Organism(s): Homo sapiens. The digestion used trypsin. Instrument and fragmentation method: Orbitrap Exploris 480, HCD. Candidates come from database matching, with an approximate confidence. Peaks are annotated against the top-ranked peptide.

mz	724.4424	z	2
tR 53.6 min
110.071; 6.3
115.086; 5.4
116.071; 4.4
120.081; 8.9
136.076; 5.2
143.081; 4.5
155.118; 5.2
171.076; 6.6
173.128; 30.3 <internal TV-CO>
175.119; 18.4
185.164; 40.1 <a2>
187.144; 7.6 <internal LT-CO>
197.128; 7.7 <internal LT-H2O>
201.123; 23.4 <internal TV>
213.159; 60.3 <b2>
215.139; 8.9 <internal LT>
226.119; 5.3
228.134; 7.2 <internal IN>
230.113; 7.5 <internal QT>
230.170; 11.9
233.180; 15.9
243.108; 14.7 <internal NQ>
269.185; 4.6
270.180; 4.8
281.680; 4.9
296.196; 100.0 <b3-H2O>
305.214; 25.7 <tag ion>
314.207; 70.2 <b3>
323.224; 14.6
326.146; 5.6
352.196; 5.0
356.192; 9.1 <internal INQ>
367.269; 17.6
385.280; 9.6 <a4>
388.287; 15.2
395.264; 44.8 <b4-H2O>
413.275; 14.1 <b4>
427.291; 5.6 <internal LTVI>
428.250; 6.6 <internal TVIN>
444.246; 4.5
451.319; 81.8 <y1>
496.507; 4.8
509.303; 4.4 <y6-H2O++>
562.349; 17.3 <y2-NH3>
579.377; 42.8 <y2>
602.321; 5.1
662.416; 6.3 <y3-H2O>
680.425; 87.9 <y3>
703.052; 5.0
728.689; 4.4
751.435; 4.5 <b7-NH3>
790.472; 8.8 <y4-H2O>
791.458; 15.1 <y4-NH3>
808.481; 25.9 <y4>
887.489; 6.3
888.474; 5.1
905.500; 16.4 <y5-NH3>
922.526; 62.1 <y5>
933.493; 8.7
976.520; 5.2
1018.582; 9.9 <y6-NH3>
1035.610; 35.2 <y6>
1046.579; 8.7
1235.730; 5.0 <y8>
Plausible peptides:
- VLTVINQTQK[+304.2071]: 0.99
PTMs: a TMTpro tag on K10
Elemental formula: C58[13C]7H115N15[15N]2O19
Monoisotopic mass: 1446.8731 Da
Precursor error: -1.9 ppm
Share of listed intensity explained: 80%
Bond coverage: 8 of 9
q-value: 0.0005
Protein: Large ribosomal subunit protein uL29 (RPL35, P42766)
Residues: 57-66
Species: Homo sapiens
Precursor neutral mass: 1446.870 Da